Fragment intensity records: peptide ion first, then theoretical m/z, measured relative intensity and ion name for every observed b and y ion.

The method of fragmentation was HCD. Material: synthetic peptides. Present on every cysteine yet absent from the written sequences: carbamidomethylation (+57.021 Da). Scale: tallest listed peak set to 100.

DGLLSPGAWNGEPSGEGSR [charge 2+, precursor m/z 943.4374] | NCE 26
286.140  27% "b3"
319.172  4% "y3"
399.224  12% "b4"
486.256  22% "b5"
505.237  2% "y5"
592.269  1% "y6"
640.330  1% "b7"
689.321  36% "y7"
700.813  100% "y14 2+"
711.367  6% "b8"
744.329  43% "y15 2+"
800.871  7% "y16 2+"
818.364  3% "y8"
857.413  2% "y17 2+"
875.385  11% "y9"
897.446  5% "b9"
989.428  15% "y10"
1011.489  2% "b10"
1175.508  14% "y11"
1197.553  5% "b12"
1246.545  3% "y12"
1303.566  4% "y13"
1400.619  56% "y14"
1487.651  15% "y15"

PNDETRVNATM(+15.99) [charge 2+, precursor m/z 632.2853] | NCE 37
166.053  100% "y1"
212.103  37% "b2"
267.101  42% "y2"
327.130  26% "b3"
338.138  3% "y3"
357.164  4% "b6 2+"
406.698  5% "b7 2+"
456.173  6% "b4"
463.720  16% "b8 2+"
499.239  6% "b9 2+"
583.759  8% "y10 2+"
707.350  4% "y6"
713.321  14% "b6"
808.398  14% "y7"
812.390  10% "b7"
926.433  23% "b8"
937.441  11% "y8"
997.470  14% "b9"
1052.468  20% "y9"
1098.517  8% "b10"
1166.511  28% "y10"

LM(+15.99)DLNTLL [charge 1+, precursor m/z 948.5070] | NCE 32
245.186  2% "y2"
261.127  27% "b2"
376.154  100% "b3"
489.238  29% "b4"
603.281  15% "b5"
704.328  15% "b6"
817.412  8% "b7"

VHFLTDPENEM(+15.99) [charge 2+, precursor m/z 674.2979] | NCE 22
166.053  71% "y1"
237.135  21% "b2"
295.096  30% "y2"
384.203  16% "b3"
409.139  33% "y3"
497.287  18% "b4"
527.254  7% "b9 2+"
538.181  2% "y4"
591.775  23% "b10 2+"
598.335  22% "b5"
635.234  76% "y5"
713.362  100% "b6"
750.261  17% "y6"
810.414  3% "b7"
851.309  7% "y7"
939.457  35% "b8"
964.393  2% "y8"
1053.500  29% "b9"
1111.461  5% "y9"
1182.543  41% "b10"

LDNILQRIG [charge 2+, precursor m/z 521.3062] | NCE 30
189.123  3% "y2"
229.118  25% "b2"
343.161  47% "b3"
345.224  15% "y3"
407.251  1% "y7 2+"
427.248  6% "b7 2+"
456.245  14% "b4"
473.283  41% "y4"
569.329  3% "b5"
586.367  100% "y5"
699.451  17% "y6"
813.494  30% "y7"
853.489  5% "b7"
928.521  19% "y8"

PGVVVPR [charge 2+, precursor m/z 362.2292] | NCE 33
155.081  42% "b2"
175.119  9% "y1"
254.150  14% "b3"
272.172  15% "y2"
353.218  5% "b4"
371.240  15% "y3"
452.287  1% "b5"
470.309  46% "y4"
569.377  25% "y5"
626.398  100% "y6"

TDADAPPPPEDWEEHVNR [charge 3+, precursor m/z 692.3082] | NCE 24
217.082  8% "b2"
288.119  4% "b3"
403.146  8% "b4"
474.183  12% "b5"
571.236  2% "b6"
655.792  2% "y10 2+"
704.318  13% "y11 2+"
752.844  24% "y12 2+"
801.371  100% "y13 2+"
836.889  6% "y14 2+"
894.403  3% "y15 2+"
929.921  3% "y16 2+"
969.454  1% "y7"
1407.629  2% "y11"
1504.682  1% "y12"

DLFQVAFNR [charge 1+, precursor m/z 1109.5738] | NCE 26
175.119  13% "y1"
289.162  2% "y2"
376.187  5% "b3"
436.230  3% "y3"
504.245  13% "b4"
507.267  6% "y4"
603.314  14% "b5"
606.336  4% "y5"
674.351  15% "b6"
821.419  9% "b7"
881.463  3% "y7"
935.462  4% "b8"
994.547  100% "y8"

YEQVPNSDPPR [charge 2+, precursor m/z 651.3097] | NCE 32
175.119  33% "y1"
272.172  2% "y2"
293.113  20% "b2"
369.224  90% "y3"
391.693  9% "y7 2+"
421.172  52% "b3"
484.251  5% "y4"
505.257  5% "y9 2+"
520.240  7% "b4"
571.283  9% "y5"
685.326  8% "y6"
782.379  100% "y7"
881.448  16% "y8"
1009.506  11% "y9"
1138.549  3% "y10"

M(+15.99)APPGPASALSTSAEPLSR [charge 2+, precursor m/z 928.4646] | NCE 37
175.119  14% "y1"
219.080  7% "b2"
262.151  3% "y2"
316.133  8% "b3"
472.288  46% "y4"
601.330  5% "y5"
672.367  5% "y6"
693.865  3% "y14 2+"
722.376  2% "y15 2+"
759.400  11% "y7"
770.902  21% "y16 2+"
819.428  100% "y17 2+"
860.447  13% "y8"
947.479  38% "y9"
1060.563  24% "y10"
1131.600  22% "y11"
1218.632  22% "y12"
1289.670  5% "y13"
1386.722  17% "y14"
1443.744  23% "y15"
1540.797  26% "y16"
1637.849  5% "y17"

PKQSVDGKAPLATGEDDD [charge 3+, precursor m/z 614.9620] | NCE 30
134.045  100% "y1"
226.155  48% "b2"
249.072  76% "y2"
328.174  3% "b6 2+"
354.214  22% "b3"
364.099  26% "y3"
420.732  11% "b8 2+"
441.246  6% "b4"
456.251  23% "b9 2+"
493.141  3% "y4"
504.777  10% "b10 2+"
540.314  21% "b5"
550.163  11% "y5"
561.319  45% "b11 2+"
566.262  4% "y11 2+"
596.838  82% "b12 2+"
647.362  56% "b13 2+"
651.210  20% "y6"
655.341  27% "b6"
675.872  38% "b14 2+"
712.362  5% "b7"
722.247  13% "y7"
740.394  39% "b15 2+"
797.907  39% "b16 2+"
840.457  10% "b8"
855.421  39% "b17 2+"
911.495  19% "b9"
932.384  9% "y9"
1121.631  5% "b11"
1192.668  8% "b12"

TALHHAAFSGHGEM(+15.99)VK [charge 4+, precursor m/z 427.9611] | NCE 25
147.113  5% "y1"
173.092  24% "b2"
246.181  1% "y2"
280.651  3% "b5 2+"
286.176  1% "b3"
316.169  4% "b6 2+"
351.688  3% "b7 2+"
358.673  6% "y6 2+"
377.521  3% "b11 3+"
387.184  4% "y7 2+"
423.235  3% "b4"
425.222  1% "b8 2+"
429.536  14% "y12 3+"
430.700  7% "y8 2+"
439.543  2% "b13 3+"
475.223  52% "y13 3+"
488.554  2% "b14 3+"
497.249  3% "b10 2+"
504.234  13% "y9 2+"
512.917  100% "y14 3+"
522.259  1% "y4"
536.596  67% "y15 3+"
539.753  12% "y10 2+"
560.294  2% "b5"
575.271  20% "y11 2+"
579.281  17% "y5"
643.801  47% "y12 2+"
712.330  4% "y13 2+"
716.340  2% "y6"
732.328  2% "b14 2+"
773.361  3% "y7"
860.393  3% "y8"
1007.461  2% "y9"
1078.499  3% "y10"